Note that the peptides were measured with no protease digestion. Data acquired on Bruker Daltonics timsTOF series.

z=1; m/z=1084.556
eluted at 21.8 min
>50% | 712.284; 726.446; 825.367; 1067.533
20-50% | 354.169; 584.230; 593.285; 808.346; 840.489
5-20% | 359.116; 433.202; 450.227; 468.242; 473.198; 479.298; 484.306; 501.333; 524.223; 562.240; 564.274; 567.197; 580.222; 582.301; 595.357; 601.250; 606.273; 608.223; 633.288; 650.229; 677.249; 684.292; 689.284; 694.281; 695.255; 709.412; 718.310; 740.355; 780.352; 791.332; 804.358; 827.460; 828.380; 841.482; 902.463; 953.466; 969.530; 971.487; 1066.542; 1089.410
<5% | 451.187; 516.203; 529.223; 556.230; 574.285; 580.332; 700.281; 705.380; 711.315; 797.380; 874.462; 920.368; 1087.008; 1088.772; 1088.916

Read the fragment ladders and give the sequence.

The 1+ precursor ion, m/z 1084.556, has neutral mass 1083.549 Da.

y ladder, starting at 19.018 for water plus a proton, read from the C-terminus:
y(n) 501.333: +482.315 = an unread stretch
y(n) 726.446: +225.113 = maybe P + Q; order not shown
y(n) 840.489: +114.043 = N
y(n) 969.530: +129.041 = E
Delta mass, final y ion to intact peptide (MH+): 115.03 = D

b series | from N-terminus | start H+ (1.007):
b(n) 359.116: +358.109 = an unread stretch
b(n) 584.230: +225.114 = maybe P + Q; order not shown
b(n) 712.284: +128.054 = Q
b(n) 825.367: +113.083 = L/I
b(n) 953.466: +128.099 = K
From the last b ion to the whole peptide (MH+, less water): 113.08 = L/I

These steps get as far as DEN[225.114]QLKL, leaving the gaps open. L stands for leucine or isoleucine, which have the same mass.

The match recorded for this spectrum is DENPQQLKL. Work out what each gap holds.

225.114: PQ, 225.111 by calculation
Peptide mass: 1083.556 Da (calculated).

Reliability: almost certain
What each peak is: [(354.169, "internal PQQ"), (359.116, "b3"), (484.306, "y4-NH3"), (501.333, "y4"), (556.230, "a5"), (567.197, "b5-NH3"), (584.230, "b5"), (595.357, "internal PQQLK"), (684.292, "a6"), (694.281, "b6-H2O"), (695.255, "b6-NH3"), (709.412, "y6-NH3"), (712.284, "b6"), (726.446, "y6"), (797.380, "a7"), (808.346, "b7-NH3"), (825.367, "b7"), (840.489, "y7"), (841.482, "y7 13C"), (953.466, "b8"), (969.530, "y8"), (1066.542, "prec-H2O"), (1067.533, "prec-NH3")]